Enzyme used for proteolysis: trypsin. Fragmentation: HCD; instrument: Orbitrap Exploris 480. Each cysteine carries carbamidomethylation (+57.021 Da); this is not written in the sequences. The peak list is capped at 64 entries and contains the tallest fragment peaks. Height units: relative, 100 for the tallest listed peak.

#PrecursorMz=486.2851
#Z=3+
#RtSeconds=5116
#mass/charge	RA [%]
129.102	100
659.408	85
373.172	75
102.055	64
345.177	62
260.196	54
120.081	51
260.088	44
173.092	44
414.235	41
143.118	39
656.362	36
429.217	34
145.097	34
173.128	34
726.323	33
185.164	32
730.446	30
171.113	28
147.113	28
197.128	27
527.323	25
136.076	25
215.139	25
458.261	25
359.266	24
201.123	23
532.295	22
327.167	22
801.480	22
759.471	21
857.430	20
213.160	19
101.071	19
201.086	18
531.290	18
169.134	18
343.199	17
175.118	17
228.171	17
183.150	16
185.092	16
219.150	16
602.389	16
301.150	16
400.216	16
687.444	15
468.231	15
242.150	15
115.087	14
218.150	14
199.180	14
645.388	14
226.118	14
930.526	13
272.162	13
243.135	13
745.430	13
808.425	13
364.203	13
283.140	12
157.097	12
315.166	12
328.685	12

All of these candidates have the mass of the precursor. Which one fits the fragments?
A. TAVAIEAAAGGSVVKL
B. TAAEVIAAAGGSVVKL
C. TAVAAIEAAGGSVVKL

The answer is C, TAVAAIEAAGGSVVKL. Totals of matched b and y ions: 10 for A, 9 for B and 13 for C.

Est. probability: 0.99
Peak labels:
- 260.196: y2 +KL
- 359.266: y3 +V
- 602.389: y6 +GSV
- 659.408: y7 +G
- 730.446: y8 +A
- 801.480: y9 +A
- 930.526: y10 +E
- 173.092: b2 +TA
- 272.162: b3 +V
- 343.199: b4 +A
- 414.235: b5 +A
- 527.323: b6 +I
- 656.362: b7 +E
- 145.097: a2
- 242.150: internal AVA
- 301.150: internal GGSV
- 102.055: imm(E)